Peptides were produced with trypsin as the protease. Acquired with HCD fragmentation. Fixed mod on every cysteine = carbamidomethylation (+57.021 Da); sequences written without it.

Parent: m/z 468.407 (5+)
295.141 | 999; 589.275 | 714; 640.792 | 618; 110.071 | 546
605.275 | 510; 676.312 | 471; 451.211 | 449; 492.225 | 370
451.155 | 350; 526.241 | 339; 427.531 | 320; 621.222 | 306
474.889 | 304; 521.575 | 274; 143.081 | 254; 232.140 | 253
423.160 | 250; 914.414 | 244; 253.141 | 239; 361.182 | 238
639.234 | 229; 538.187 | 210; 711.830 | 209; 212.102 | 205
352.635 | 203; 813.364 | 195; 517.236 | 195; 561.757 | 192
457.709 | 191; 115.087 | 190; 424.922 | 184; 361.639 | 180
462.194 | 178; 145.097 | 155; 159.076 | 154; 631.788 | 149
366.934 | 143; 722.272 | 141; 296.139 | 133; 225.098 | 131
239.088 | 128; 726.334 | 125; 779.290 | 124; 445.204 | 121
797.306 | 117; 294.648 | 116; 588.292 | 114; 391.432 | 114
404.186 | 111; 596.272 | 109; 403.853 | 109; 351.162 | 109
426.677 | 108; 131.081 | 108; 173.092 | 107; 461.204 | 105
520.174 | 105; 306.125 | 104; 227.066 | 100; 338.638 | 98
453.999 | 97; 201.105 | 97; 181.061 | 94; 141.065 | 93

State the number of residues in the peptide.
Residue count: 23.

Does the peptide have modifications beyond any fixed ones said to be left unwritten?
Yes. Modification list: deamidation on Q21.

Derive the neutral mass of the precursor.
Multiplying (m/z − 1.00728) by 5 gives a neutral mass of 2336.999 Da.

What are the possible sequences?
1. EDSHSTTGTAAASAHTSHPMQ[Deamidated]GR (99%)

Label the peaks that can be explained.
110.071 immonium H; 115.087 int(AA-CO); 131.081 int(TG-CO); 141.065 int(TG-H2O); 143.081 int(AA); 145.097 int(TA-CO); 159.076 int(TG); 173.092 int(TA); 225.098 int(SH); 227.066 b2-H2O; 232.140 y2; 295.141 y5++; 351.162 y9+++; 361.182 y3; 403.853 y11+++; 404.186 y11+++ M+1; 427.531 y12+++; 451.155 b4-H2O; 451.211 y13+++; 457.709 y8++; 474.889 y14+++; 492.225 y4; 517.236 y9-H2O++; 526.241 y9++; 538.187 b5-H2O; 561.757 y10++; 589.275 y5; 596.272 y11-H2O++; 605.275 y11++; 631.788 y12-H2O++; 639.234 b6-H2O; 640.792 y12++; 676.312 y13++; 711.830 y14++; 726.334 y6; 797.306 b8-H2O; 813.364 y7; 914.414 y8

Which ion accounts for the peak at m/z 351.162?
That's y9+++ at m/z 351.162, in other words the last 9 residues (HTSHPMQGR), charge 3+.

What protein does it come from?
CD44 antigen (CD44, P16070), residues 418 to 440.

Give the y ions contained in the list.
y2, y3, y4, y5, y6, y7, y8, y9, y10, y11, y12, y13 and y14.